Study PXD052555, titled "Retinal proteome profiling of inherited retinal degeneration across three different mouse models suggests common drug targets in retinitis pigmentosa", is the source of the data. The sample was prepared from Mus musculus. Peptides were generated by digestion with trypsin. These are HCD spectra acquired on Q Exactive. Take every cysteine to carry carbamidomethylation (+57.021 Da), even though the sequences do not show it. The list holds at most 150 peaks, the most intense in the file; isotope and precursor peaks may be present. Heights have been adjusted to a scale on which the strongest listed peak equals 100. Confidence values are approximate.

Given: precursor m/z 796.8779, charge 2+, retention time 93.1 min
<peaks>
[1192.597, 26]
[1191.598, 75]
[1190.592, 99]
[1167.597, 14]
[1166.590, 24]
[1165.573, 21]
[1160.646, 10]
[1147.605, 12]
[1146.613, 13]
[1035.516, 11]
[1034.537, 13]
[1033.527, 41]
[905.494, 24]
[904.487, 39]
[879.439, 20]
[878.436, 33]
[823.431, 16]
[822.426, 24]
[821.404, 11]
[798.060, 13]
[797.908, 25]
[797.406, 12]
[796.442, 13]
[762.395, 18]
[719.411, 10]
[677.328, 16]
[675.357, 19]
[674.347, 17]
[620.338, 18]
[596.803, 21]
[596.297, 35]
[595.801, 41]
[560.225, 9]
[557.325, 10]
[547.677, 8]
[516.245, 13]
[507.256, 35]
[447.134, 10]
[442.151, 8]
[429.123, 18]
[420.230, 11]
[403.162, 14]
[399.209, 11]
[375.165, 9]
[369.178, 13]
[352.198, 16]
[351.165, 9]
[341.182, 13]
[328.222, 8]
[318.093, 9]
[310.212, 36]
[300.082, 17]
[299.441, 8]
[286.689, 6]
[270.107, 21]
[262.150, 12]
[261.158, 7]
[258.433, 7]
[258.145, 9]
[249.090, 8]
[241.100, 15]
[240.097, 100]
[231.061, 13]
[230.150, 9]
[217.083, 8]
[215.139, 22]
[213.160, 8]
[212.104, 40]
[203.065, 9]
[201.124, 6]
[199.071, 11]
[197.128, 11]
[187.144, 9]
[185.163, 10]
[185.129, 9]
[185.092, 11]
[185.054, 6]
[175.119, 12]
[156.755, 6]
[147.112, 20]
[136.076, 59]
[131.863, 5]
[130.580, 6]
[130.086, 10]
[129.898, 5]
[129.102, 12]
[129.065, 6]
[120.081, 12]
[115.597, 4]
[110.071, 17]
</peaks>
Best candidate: DDSELEGQVISCLK (0.99)
Formula: C65H109N17O27S; Monoisotopic mass: 1591.7400 Da; Precursor error: +0.8 ppm; Bond coverage: 10 of 13; Source protein: Golgi apparatus protein 1 (Glg1, Q61543); Location: 955-968; Protein's organism: Mus musculus; Observed mass: 1591.741 Da; Order not shown by the fragments: G7-Q8, C12-L13
Assignments: 147.112 is y1+ | 420.230 is y3+ | 507.256 is y4+ | 620.338 is y5+ | 719.411 is y6+ | 904.487 is y8+ | 1033.527 is y9+ | 1146.613 is y10+ | 231.061 is b2+ | 318.093 is b3+ | 447.134 is b4+ | 560.225 is b5+ | 129.102 is y1-H2O+ | 130.086 is y1-NH3+ | 300.082 is b3-H2O+ | 429.123 is b4-H2O+ | 203.065 is a2+ | 905.494 is y8+ isotope | 1034.537 is y9+ isotope